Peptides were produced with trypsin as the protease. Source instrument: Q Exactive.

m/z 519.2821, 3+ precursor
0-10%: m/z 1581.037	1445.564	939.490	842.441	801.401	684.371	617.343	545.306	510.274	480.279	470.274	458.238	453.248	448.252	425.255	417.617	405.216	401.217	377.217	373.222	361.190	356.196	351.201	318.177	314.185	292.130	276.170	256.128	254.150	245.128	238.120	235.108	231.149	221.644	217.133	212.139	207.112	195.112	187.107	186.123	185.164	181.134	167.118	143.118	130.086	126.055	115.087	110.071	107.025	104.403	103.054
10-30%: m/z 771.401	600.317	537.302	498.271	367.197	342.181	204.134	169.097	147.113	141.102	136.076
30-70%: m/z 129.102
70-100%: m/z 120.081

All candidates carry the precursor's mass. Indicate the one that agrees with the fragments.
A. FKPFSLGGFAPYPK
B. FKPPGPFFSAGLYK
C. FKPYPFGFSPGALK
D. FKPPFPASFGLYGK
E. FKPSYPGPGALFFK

Choice D, FKPPFPASFGLYGK.

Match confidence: almost certain, 99%
Identified fragments: immonium F 120.081, y(1)-H2O 129.102, internal-PPF 342.181, y(2) 204.134, y(3) 367.197, immonium Y 136.076, y(7) 771.401, y(5) 537.302, internal-PA-CO 141.102, b(5)-NH3 600.317, internal-PA 169.097, y(1) 147.113, internal-SFG 292.130, y(1)-NH3 130.086, internal-SF-CO 207.112, internal-PF-CO 217.133, b(4)-NH3 453.248, y(9) 939.490, internal-PP 195.112, b(4) 470.274, y(8) 842.441, b(3)-NH3 356.196, y(6) 684.371, y(2)-H2O 186.123, b(2) 276.170, internal-PF 245.128, b(3) 373.222, internal-PAS 256.128, y(4) 480.279, b(9)(2+) 510.274, internal-SF 235.108, internal-PAS-H2O 238.120, internal-PP-CO 167.118, y(2)-NH3 187.107, b(5) 617.343